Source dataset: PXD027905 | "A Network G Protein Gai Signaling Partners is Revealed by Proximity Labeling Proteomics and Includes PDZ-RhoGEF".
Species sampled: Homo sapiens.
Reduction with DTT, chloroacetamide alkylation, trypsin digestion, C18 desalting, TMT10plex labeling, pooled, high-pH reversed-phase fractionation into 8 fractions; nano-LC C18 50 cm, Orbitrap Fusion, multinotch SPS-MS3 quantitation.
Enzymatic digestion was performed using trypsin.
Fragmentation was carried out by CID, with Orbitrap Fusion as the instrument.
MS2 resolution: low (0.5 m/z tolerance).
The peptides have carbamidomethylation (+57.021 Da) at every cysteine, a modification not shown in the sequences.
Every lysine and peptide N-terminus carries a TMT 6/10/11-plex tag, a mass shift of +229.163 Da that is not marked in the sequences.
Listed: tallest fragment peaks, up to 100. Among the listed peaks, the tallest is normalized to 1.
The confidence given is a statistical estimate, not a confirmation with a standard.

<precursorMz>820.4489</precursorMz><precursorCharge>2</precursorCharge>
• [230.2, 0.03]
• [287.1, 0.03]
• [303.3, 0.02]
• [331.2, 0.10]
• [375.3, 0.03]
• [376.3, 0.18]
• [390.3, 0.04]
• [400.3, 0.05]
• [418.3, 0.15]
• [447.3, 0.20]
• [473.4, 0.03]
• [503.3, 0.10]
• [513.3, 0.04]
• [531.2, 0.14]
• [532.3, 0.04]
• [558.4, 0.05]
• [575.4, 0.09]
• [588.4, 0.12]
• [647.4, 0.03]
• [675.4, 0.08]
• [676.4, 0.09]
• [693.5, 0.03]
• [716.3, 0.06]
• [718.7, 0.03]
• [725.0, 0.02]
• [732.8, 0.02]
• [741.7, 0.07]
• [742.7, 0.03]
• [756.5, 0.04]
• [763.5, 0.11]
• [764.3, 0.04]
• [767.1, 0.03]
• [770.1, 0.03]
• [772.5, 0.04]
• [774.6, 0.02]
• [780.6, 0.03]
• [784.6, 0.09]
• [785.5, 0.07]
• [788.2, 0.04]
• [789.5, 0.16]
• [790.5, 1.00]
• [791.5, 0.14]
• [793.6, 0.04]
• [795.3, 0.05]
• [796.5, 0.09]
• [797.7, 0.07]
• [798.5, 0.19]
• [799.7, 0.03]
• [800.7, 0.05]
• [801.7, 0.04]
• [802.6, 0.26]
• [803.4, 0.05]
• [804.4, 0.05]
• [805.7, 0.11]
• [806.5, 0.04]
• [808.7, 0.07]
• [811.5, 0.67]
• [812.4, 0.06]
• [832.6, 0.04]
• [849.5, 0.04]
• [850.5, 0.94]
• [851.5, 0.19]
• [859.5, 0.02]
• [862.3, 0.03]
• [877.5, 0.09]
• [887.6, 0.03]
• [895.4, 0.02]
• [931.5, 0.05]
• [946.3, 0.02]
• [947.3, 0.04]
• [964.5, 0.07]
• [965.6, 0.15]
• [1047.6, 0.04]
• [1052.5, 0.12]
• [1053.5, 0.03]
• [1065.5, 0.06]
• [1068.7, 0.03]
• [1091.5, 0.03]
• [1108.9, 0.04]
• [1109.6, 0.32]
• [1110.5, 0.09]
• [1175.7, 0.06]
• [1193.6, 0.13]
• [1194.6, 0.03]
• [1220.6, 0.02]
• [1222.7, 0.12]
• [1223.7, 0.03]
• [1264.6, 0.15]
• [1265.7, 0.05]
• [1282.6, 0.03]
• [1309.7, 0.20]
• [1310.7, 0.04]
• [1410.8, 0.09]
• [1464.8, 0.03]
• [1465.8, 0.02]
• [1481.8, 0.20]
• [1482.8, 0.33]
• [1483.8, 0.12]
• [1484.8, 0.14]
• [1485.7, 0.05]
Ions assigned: y1 376.3, y2 447.3, y3 575.4, y4 676.4, y5 763.5, y6 850.5, y7 965.6, y8 1052.5, y9 1109.6, y10 1222.7, y11 1309.7, b1 331.2, b2 418.3, b3 531.2, b4 588.4, b5 675.4, b6 790.5, b7 877.5, b8 964.5, b9 1065.5, b10 1193.6, b11 1264.6, y3-NH3 558.4, y6-H2O 832.6, y9-H2O 1091.5, b2-H2O 400.3, b3-H2O 513.3, b6-H2O 772.5, b7-H2O 859.5, b9-H2O 1047.6, b10-H2O 1175.7, a1 303.3, a2 390.3, a3 503.3, a5 647.4, a7 849.5, precursor-H2O 2+ 811.5, b3 13C 532.3, y5 13C 764.3, b6 13C 791.5, y6 13C 851.5, y8 13C 1053.5, y9 13C 1110.5, b10 13C 1194.6, y10 13C 1223.7, b11 13C 1265.7, y11 13C 1310.7
Rank 1: TSLGSDSSTQAK
Confidence: 99%
Also possible: none found
Modified residues: only the fixed ones | Molecular formula: C62[13C]8H120N16[15N]2O26 | Error: +0.1 ppm | Backbone bonds with an ion: 11 of 11 | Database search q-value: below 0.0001 | Protein match: Adenylate cyclase type 9 (ADCY9, O60503) | Protein's organism: Homo sapiens | Order not shown by the fragments: none